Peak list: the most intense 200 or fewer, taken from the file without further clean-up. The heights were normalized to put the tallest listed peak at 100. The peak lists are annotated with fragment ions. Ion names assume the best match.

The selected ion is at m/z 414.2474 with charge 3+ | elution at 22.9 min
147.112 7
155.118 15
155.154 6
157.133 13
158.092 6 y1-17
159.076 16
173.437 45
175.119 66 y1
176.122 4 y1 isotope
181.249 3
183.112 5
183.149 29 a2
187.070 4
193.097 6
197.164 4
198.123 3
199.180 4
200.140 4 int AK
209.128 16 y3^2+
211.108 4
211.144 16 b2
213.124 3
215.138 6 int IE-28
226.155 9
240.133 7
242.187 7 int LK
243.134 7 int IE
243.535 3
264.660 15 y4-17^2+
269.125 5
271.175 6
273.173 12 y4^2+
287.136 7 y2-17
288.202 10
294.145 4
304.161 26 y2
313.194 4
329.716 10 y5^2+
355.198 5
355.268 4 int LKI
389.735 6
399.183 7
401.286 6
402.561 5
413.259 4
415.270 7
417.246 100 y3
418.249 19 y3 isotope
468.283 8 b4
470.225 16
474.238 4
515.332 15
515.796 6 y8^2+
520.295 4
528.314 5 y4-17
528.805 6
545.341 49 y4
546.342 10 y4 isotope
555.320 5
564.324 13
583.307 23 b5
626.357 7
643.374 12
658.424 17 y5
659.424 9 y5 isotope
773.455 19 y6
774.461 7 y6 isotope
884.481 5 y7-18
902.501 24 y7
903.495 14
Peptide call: (+26)-IAKEDLKIER [75%] or other [25%]

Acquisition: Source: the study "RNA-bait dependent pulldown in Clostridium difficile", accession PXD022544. Sample origin: Clostridioides difficile 630. Bait RNAs coupled to adaptor-biotin streptavidin Dynabeads M-270; lysate applied, washed, eluted with LDS sample buffer; LC-MS/MS on Orbitrap Fusion. Sample conditions: strain: 630; material: cell lysate; extract: RNA-bait pull-down eluate (streptavidin beads). For digestion, trypsin was used. Instrument: Orbitrap Fusion, HCD.